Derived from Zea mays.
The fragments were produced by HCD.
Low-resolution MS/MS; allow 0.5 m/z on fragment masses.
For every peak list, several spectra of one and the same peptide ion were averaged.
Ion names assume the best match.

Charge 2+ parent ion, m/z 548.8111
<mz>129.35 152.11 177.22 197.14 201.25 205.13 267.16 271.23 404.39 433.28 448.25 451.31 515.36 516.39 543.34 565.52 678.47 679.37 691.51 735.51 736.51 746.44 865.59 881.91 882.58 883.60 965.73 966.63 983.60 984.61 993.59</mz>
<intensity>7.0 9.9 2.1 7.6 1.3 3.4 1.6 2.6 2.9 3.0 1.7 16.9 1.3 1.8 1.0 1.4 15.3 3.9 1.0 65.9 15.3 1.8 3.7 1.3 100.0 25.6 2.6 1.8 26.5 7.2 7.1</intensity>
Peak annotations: 451.31 = y(3), 678.47 = y(5), 735.51 = y(6), 882.58 = y(7), 983.60 = y(8), 271.23 = y(2)-NH3, 433.28 = y(3)-H2O, 865.59 = y(7)-NH3, 965.73 = y(8)-H2O, 197.14 = b(2)-H2O, 515.36 = b(5)-H2O, 679.37 = y(5) isotope, 736.51 = y(6) isotope, 883.60 = y(7) isotope, 984.61 = y(8) isotope
Top candidate: LTFGNLYIR (99%)
Mods: none
Molecular formula: C52H81N13O13
Bonds covered: 5 of 8